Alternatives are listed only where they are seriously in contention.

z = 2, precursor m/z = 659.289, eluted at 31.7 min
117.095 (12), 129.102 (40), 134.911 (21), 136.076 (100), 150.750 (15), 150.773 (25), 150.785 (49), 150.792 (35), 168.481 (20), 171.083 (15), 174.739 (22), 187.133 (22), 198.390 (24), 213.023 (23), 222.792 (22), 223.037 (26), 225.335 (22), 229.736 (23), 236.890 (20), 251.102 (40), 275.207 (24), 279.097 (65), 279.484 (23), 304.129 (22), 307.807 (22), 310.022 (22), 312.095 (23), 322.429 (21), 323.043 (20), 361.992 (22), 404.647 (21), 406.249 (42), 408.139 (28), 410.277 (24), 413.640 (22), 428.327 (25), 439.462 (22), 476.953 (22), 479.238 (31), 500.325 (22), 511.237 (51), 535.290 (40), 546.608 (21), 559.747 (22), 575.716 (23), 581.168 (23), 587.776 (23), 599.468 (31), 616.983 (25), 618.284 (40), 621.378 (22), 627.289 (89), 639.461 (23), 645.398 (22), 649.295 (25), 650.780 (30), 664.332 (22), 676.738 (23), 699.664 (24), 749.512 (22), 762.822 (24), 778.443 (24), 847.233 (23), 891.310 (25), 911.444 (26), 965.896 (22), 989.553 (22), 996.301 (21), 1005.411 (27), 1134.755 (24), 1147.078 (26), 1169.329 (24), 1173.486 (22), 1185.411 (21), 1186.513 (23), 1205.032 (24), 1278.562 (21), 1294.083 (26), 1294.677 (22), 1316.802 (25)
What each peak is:
mz,ion
275.21,y2
406.25,y3
535.29,y4
664.33,y5
279.10,b2
408.14,b3
129.10,y1-H2O
511.24,y8-H2O^2+
251.10,a2
627.29,prec-CH4SO^2+
650.78,prec-NH3^2+
136.08,immonium Y
Peptide call: YDEM(ox)VEEMKK - 0.99
Calculated mass: 1316.5628 Da
Bond coverage: 6 of 9
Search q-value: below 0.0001
Source protein: 14-3-3-like protein (P52908)
Measured neutral mass: 1316.563 Da
Residues the ladder does not order: Y1-D2, M4-V5

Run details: The sample was prepared from Chlamydomonas reinhardtii. Soluble secretome of mating Chlamydomonas reinhardtii gametes (plus and minus mixed) was analysed to find proteases and cleaved extracellular matrix proteins such as pherophorins. Proteins were fractionated by SDS-PAGE gel slices and identified by LC-MS/MS. Runs are replicate secretome preparations without a comparison between conditions. Sample conditions: material: soluble secretome of mating gametes; extract: SDS-PAGE gel slice, tryptic digest. Cleaved with trypsin. Mass spectrometer: Orbitrap Fusion.